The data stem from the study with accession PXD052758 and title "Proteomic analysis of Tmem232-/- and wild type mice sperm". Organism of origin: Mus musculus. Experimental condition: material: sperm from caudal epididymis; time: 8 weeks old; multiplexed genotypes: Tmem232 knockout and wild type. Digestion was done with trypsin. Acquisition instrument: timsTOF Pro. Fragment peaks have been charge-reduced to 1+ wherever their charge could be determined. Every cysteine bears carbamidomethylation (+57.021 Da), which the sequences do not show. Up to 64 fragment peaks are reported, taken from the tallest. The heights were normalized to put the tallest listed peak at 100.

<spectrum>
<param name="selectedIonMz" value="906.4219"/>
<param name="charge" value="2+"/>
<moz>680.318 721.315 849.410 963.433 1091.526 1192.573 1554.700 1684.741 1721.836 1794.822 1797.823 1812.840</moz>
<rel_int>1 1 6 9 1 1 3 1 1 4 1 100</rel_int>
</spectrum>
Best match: KETCTTKPGETCMIR
Conf.: highly likely
Matched intensity: 17% | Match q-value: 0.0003 | Neutral mass: 1810.829 Da | Stretches of unproven order: K1-E2, T3-T5, P8-E10, T11-R15
Annotation: 680.32 = y5; 721.32 = b6; 849.41 = b7; 963.43 = y8; 1091.53 = y9; 1192.57 = y10; 1554.70 = y13